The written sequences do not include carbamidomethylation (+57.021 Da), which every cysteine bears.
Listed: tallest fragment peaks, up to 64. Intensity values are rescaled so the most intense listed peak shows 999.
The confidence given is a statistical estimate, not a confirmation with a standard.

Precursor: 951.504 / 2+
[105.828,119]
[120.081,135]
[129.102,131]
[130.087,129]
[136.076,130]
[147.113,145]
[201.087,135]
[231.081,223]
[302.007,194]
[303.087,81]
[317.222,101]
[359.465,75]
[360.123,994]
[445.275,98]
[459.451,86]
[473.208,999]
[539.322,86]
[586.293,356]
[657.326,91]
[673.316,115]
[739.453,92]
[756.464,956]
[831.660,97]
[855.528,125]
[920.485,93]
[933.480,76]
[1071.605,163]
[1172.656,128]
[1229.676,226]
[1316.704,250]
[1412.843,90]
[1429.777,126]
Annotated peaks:
y_1+: 147.113
y_3+: 317.222
y_4+: 445.275
y_7+: 756.464
y_8+: 855.528
y_10+: 1071.605
y_11+: 1172.656
y_12+: 1229.676
y_13+: 1316.704
y_14+: 1429.777
b_2+: 231.081
b_3+: 360.123
b_4+: 473.208
b_5+: 586.293
b_6+: 673.316
y_1-H2O+: 129.102
y_1-NH3+: 130.087
int(AE): 201.087
int(PLTQV): 539.322
Putative IDs:
* (+27.99)-MAEILSGTESVPLTQVAK (probable, 90%)
Elemental formula: C82H140N20O29S | Calculated monoisotopic mass: 1900.9816 Da | Share of listed intensity explained: 80% | Bond coverage: 12 of 17 | Source protein: Titin (TTN, Q8WZ42) | Protein positions: 32842-32859 | Species: Homo sapiens | Precursor neutral mass: 1900.993 Da

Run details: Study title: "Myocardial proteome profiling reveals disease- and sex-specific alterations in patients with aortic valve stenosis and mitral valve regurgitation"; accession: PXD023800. Species sampled: Homo sapiens. Peptides were generated by digestion with trypsin. Fragmentation was carried out by HCD.